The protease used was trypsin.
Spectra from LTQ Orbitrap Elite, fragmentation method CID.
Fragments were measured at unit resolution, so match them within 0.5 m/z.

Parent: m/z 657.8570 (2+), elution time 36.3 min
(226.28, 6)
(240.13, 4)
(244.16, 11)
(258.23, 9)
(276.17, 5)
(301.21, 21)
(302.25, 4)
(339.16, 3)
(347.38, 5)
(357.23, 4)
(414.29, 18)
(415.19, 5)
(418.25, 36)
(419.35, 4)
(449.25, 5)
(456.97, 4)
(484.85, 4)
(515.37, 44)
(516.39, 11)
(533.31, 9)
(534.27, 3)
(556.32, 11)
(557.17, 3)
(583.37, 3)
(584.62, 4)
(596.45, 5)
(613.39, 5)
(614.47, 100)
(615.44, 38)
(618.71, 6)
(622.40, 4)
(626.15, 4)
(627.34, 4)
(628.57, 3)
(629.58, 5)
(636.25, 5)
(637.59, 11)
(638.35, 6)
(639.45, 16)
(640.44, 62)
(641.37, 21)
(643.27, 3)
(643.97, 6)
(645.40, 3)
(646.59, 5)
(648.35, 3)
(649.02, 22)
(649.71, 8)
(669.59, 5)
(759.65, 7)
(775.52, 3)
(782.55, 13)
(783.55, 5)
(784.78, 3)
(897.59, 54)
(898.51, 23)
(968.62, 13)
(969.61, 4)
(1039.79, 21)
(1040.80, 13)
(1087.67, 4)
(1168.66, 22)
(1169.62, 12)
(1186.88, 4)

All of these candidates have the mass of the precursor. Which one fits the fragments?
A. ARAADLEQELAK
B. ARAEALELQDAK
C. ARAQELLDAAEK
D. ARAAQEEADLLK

Option C.

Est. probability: 99%
Fragment ions: 276.17 is y2 | 347.38 is y3 | 418.25 is y4 | 533.31 is y5 | 1087.67 is y10 | 622.40 is y11^2+ | 556.32 is b5 | 782.55 is b7 | 897.59 is b8 | 968.62 is b9 | 1168.66 is b11 | 258.23 is y2-H2O | 515.37 is y5-H2O | 649.02 is parent-H2O^2+ | 649.71 is parent-NH3^2+ | 419.35 is y4 iso1 | 516.39 is y5-H2O iso1 | 534.27 is y5 iso1 | 557.17 is b5 iso1 | 783.55 is b7 iso1 | 898.51 is b8 iso1 | 969.61 is b9 iso1 | 1169.62 is b11 iso1